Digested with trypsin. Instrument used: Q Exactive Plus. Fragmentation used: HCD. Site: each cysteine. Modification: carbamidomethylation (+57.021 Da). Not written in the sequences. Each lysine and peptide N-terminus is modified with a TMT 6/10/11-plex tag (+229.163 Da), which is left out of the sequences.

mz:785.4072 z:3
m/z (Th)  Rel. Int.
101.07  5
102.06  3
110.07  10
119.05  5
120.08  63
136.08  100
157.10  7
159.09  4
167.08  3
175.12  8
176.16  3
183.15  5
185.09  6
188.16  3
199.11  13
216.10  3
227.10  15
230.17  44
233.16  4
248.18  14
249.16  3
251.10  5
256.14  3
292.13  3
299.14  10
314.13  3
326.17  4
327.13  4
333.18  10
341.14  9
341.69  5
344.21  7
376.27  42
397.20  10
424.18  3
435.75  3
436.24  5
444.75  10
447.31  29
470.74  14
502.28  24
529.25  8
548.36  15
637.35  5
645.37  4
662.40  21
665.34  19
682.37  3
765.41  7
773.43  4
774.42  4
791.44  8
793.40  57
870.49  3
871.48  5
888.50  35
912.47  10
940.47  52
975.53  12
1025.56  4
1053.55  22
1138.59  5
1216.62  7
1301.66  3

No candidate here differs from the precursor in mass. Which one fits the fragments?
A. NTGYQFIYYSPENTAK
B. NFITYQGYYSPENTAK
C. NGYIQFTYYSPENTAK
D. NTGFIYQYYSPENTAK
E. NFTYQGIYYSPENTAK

A, sequence NTGYQFIYYSPENTAK. Matched fragment ions of the b and y series: 17 for A, 13 for B, 13 for C, 14 for D and 14 for E.

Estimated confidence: 0.99
Labelled peaks: 101.07 -> imm. Q, 102.06 -> imm. E, 120.08 -> imm. F, 136.08 -> imm. Y, 157.10 -> int(SP-CO), 167.08 -> int(SP-H2O), 185.09 -> int(SP), 199.11 -> int(PE-CO), 216.10 -> int(NT), 227.10 -> int(PE), 230.17 -> whole tag, 251.10 -> int(YS), 292.13 -> int(YQ), 299.14 -> int(YY-CO), 314.13 -> int(SPE), 327.13 -> int(YY), 341.14 -> int(PEN), 344.21 -> b1, 376.27 -> y1, 435.75 -> y6-H2O^2, 436.24 -> y6-NH3^2, 444.75 -> y6^2, 447.31 -> y2, 502.28 -> b3, 548.36 -> y3, 637.35 -> a4, 645.37 -> y4-NH3, 662.40 -> y4, 665.34 -> b4, 765.41 -> a5, 773.43 -> y5-H2O, 774.42 -> y5-NH3, 791.44 -> y5, 793.40 -> b5, 870.49 -> y6-H2O, 871.48 -> y6-NH3, 888.50 -> y6, 912.47 -> a6, 940.47 -> b6, 975.53 -> y7, 1025.56 -> a7, 1053.55 -> b7, 1138.59 -> y8, 1216.62 -> b8, 1301.66 -> y9